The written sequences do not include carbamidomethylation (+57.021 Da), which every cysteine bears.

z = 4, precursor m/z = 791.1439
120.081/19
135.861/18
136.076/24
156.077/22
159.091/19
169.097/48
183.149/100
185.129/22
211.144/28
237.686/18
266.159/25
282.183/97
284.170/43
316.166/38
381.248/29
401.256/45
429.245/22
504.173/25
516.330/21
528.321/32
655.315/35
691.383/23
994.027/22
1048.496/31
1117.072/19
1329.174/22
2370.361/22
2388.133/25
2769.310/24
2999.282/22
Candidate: FPAIVYGGNEEPIAIDLDHNEVINQEHK 90%
Mods: none
Molecular formula: C141H213N37O46
Precursor error: -0.0 ppm
Matched intensity: 49%
Backbone bonds with an ion: 7 of 27
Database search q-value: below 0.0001
From protein: Large ribosomal subunit protein bL25 (rplY, B4ET93)
Neutral mass: 3160.546 Da
Explained peaks: 284.17 -> y2 | 655.32 -> y5 | 316.17 -> b3 | 429.25 -> b4 | 528.32 -> b5 | 691.38 -> b6 | 1048.50 -> b10 | 266.16 -> y2-H2O | 401.26 -> a4 | 282.18 -> internal PAI | 381.25 -> internal PAIV | 120.08 -> imm. F | 136.08 -> imm. Y

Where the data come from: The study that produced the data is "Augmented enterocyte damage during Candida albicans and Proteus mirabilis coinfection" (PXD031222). Species listed for the study: Candida albicans and Proteus mirabilis HI4320. Conditions of this sample: strain: HI4320; medium: KBM cell culture medium; treatment: none (unconditioned medium); time: 5 h. Peptides were generated by digestion with trypsin. What were the spectra measured on? Q Exactive HF.